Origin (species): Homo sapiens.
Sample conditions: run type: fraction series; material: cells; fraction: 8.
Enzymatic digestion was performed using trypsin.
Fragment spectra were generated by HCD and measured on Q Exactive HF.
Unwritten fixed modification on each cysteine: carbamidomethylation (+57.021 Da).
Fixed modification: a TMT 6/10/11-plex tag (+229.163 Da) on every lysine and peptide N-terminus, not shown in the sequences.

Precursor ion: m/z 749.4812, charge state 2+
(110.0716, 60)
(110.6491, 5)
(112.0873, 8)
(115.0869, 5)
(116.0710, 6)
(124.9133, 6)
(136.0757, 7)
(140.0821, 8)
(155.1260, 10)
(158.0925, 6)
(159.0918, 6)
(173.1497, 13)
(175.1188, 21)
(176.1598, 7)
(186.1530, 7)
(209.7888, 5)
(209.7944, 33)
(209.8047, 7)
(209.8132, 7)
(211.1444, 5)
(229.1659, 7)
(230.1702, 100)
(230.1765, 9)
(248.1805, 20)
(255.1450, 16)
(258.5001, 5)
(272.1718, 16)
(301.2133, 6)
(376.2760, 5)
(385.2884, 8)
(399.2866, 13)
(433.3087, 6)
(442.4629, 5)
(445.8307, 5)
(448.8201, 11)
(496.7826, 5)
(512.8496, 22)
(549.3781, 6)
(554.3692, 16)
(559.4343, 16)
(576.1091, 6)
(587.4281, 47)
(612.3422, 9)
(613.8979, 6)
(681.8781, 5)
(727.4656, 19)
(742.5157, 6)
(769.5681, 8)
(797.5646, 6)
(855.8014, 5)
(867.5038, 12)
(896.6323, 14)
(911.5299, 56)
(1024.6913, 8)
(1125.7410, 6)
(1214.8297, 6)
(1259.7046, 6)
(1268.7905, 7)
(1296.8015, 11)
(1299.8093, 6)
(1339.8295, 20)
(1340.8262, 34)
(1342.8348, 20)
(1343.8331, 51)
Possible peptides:
  KPLVQTTPR 99%
Modifications: only the fixed ones
Formula: C62[13C]8H122N16[15N]2O17
Calculated mass: 1496.9444 Da
Error: +2.3 ppm
Bond coverage: 7 of 8
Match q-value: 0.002
From protein: E3 ubiquitin ligase RNF121 (RNF121, Q9H920)
Precursor neutral mass: 1496.948 Da
Order not shown by the fragments: P2-L3
Annotation: 112.0873 = imm(R-NH3), 158.0925 = y1-NH3, 175.1188 = y1, 230.1702 = cleaved tag, 255.1450 = y2-NH3, 272.1718 = y2, 448.8201 = b4^2, 512.8496 = b5^2, 554.3692 = b6-H2O^2, 559.4343 = a1, 587.4281 = b1, 613.8979 = b7^2, 769.5681 = a3, 797.5646 = b3, 896.6323 = b4, 911.5299 = y8, 1024.6913 = b5, 1125.7410 = b6